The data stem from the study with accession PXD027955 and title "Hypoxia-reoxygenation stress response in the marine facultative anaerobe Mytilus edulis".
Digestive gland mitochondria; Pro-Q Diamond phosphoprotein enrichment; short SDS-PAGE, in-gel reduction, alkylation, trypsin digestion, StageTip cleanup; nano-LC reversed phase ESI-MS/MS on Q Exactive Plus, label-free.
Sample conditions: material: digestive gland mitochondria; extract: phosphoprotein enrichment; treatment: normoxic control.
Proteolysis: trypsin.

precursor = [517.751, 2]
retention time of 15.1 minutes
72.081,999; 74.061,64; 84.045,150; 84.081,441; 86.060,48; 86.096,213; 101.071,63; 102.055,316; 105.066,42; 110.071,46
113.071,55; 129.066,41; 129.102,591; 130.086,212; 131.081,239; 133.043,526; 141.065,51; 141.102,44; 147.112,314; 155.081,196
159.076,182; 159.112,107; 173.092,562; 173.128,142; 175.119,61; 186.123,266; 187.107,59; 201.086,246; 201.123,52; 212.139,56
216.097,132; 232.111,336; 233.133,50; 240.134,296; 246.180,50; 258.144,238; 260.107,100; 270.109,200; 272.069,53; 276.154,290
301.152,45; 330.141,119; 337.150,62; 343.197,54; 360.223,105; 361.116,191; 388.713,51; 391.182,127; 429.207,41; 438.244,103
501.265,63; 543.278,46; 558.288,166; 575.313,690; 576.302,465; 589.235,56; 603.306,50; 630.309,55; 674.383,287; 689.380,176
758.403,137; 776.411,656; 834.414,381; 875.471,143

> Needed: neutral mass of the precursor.
1033.487 Da, which is the difference m/z − 1.00728 multiplied by 2.

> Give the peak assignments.
y1 (147.112); y2 (246.180); y3 (360.223); y5 (575.313); y6 (674.383); y7 (834.414); b2 (201.086); b3 (361.116); y1-H2O (129.102); y1-NH3 (130.086); y3-NH3 (343.197); y5-NH3 (558.288); a2 (173.092); internal SQN (330.141); internal VSQN (429.207); imm(V) (72.081); imm(E-H2O) (84.045); imm(K-NH3) (84.081); imm(Q) (101.071); imm(E) (102.055); imm(C(cam)) (133.043)

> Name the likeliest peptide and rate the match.
AEC(cam)VSQNVK - 99%
Likely also present: GTVSLGKDEK/2 at m/z 517.28, with b2 (159.076); b3 (258.144); y2 (276.154); y3 (391.182); y5 (576.302); y6 (689.380); b8 (758.403); y7 (776.411)